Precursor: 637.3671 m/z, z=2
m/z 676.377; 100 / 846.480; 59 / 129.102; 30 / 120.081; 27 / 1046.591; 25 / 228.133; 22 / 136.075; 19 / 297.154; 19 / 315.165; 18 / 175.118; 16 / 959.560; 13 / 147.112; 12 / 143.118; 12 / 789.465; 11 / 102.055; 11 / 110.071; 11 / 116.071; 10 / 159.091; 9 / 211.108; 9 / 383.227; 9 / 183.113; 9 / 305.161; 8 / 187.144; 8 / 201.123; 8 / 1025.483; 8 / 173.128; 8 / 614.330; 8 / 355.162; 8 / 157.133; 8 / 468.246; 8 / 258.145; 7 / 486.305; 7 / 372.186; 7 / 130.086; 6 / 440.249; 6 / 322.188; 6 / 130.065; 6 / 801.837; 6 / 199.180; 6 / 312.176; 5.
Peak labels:
m/z 175.118: y1
m/z 322.188: y2
m/z 676.377: y6
m/z 789.465: y7
m/z 846.480: y8
m/z 959.560: y9
m/z 1046.591: y10
m/z 228.133: b2
m/z 315.165: b3
m/z 305.161: y2-NH3
m/z 211.108: b2-NH3
m/z 297.154: b3-H2O
m/z 468.246: b5-NH3
m/z 173.128: int(SL-CO)
m/z 183.113: int(SL-H2O)
m/z 201.123: int(SL)
m/z 258.145: int(SLG)
m/z 372.186: int(NSLG)
m/z 120.081: immonium F
Best hit: LNSLGLPGVTFR 99%
Modifications: none; Precursor error: +0.5 ppm; Share of listed intensity explained: 65%; Cleavages seen: 7 of 11; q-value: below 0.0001; Species: Bacillus atrophaeus; Observed mass: 1272.720 Da; Order not fixed by the main ion series: L1-N2, P7-T10

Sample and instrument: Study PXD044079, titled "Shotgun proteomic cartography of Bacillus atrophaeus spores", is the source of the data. Species sampled: Bacillus atrophaeus ATCC 9372. Conditions of this sample: strain: ATCC 9372; material: spores; extract: SDS-PAGE single band, trypsin digest. Digestion protease: trypsin. Acquisition instrument: Q Exactive HF.